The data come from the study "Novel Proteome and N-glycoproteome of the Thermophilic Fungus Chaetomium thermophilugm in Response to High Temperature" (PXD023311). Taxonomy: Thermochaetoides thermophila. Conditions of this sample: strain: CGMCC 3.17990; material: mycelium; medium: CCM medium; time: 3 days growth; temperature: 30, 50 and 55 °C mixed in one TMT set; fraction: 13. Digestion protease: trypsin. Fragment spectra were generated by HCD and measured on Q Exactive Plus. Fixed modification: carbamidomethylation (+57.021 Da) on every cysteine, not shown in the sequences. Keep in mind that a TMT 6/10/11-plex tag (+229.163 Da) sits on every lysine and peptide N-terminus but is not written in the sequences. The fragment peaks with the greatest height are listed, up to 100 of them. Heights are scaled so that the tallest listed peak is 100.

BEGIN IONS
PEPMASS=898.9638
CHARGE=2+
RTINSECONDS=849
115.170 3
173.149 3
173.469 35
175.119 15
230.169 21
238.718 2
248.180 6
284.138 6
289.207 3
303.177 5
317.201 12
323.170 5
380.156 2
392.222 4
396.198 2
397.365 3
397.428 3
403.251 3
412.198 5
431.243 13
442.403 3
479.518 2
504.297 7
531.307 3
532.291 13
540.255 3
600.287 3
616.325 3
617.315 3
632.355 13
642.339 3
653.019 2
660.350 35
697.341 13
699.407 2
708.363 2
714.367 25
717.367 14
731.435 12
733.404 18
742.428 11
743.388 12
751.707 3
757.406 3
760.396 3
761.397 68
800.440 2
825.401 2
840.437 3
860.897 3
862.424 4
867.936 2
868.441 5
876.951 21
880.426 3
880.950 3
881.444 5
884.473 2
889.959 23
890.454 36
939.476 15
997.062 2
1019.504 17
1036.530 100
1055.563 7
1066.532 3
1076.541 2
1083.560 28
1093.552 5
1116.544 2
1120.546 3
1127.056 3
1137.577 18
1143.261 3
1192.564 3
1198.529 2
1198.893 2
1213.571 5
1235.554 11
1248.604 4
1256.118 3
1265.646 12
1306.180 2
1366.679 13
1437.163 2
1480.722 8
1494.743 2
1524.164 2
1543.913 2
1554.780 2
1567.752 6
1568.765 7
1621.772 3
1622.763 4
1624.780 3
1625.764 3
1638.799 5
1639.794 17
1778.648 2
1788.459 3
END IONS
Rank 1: SNTQTPPQPWQQR - 99%
Modifications: only the fixed ones | Formula: C75[13C]4H122N23[15N]O24 | Precursor mass error: -2.1 ppm | Share of listed intensity explained: 66% | Observed mass: 1795.913 Da | Order not shown by the fragments: P7-Q8, W10-Q11
Peak annotations: 175.119 = y1 | 230.169 = tag ion | 284.138 = PW internal | 289.207 = a1 | 303.177 = y2 | 317.201 = b1 | 323.170 = PPQ internal | 403.251 = a2 | 412.198 = QPW internal | 431.243 = b2 | 504.297 = a3 | 532.291 = b3 | 540.255 = QPWQ internal | 600.287 = y4-NH3 | 617.315 = y4 | 632.355 = a4 | 642.339 = b4-H2O | 660.350 = b4 | 697.341 = y5-NH3 | 714.367 = y5 | 733.404 = a5 | 743.388 = b5-H2O | 761.397 = b5 | 825.401 = y6-NH3 | 840.437 = b6-H2O | 889.959 = precursor-H2O²⁺ | 890.454 = precursor-NH3²⁺ | 939.476 = y7 | 1019.504 = y8-NH3 | 1036.530 = y8 | 1055.563 = a8 | 1066.532 = b8-NH3 | 1083.560 = b8 | 1120.546 = y9-NH3 | 1137.577 = y9 | 1248.604 = y10-NH3 | 1265.646 = y10 | 1480.722 = y12 | 1494.743 = b11